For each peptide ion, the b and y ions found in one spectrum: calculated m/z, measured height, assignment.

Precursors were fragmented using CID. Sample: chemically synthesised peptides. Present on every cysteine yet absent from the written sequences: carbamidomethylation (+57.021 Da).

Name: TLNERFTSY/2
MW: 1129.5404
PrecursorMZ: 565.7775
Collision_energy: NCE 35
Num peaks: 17
182.08 14 y1
215.14 22 b2
269.11 38 y2
329.18 2 b3
370.16 6 y3
431.72 2 b7(2+)
458.22 14 b4
475.24 22 b8(2+)
515.25 5 y8(2+)
517.23 7 y4
614.33 13 b5
673.33 10 y5
761.39 15 b6
802.37 12 y6
862.44 61 b7
916.42 100 y7
949.47 38 b8

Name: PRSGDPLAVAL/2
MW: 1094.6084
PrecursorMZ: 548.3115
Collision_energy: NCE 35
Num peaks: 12
203.14 10 y2
302.21 4 y3
362.19 2 b7(2+)
398.21 43 b4
447.25 100 b9(2+)
482.76 89 b10(2+)
513.24 16 b5
583.38 11 y6
723.38 6 b7
794.42 29 b8
893.48 29 b9
964.52 3 b10

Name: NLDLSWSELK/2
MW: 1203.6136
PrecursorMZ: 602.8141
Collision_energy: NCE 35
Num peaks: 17
228.13 28 b2
260.20 4 y2
343.16 17 b3
389.24 4 y3
456.25 14 b4
476.27 13 y4
489.25 2 y8(2+)
543.28 8 b5
545.79 7 y9(2+)
662.35 17 y5
729.36 4 b6
749.38 47 y6
816.39 2 b7
862.47 29 y7
945.43 3 b8
977.49 100 y8
1058.52 4 b9

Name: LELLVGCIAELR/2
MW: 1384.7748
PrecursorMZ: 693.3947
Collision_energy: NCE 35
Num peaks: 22
243.13 10 b2
288.20 8 y2
356.22 19 b3
409.71 1 y7(2+)
417.25 18 y3
459.25 1 y8(2+)
469.30 13 b4
488.28 12 y4
568.37 27 b5
572.33 19 y10(2+)
601.37 5 y5
625.39 6 b6
761.40 14 y6
785.42 4 b7
818.42 100 y7
898.51 7 b8
917.49 48 y8
969.54 13 b9
1030.57 14 y9
1098.59 6 b10
1143.66 7 y10
1211.67 4 b11

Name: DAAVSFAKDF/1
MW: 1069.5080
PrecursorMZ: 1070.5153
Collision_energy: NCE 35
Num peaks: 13
357.18 2 b4
409.21 15 y3
444.21 3 b5
480.25 15 y4
591.28 7 b6
627.31 13 y5
662.31 24 b7
714.35 30 y6
790.41 9 b8
813.41 11 y7
884.45 9 y8
905.44 100 b9
955.49 22 y9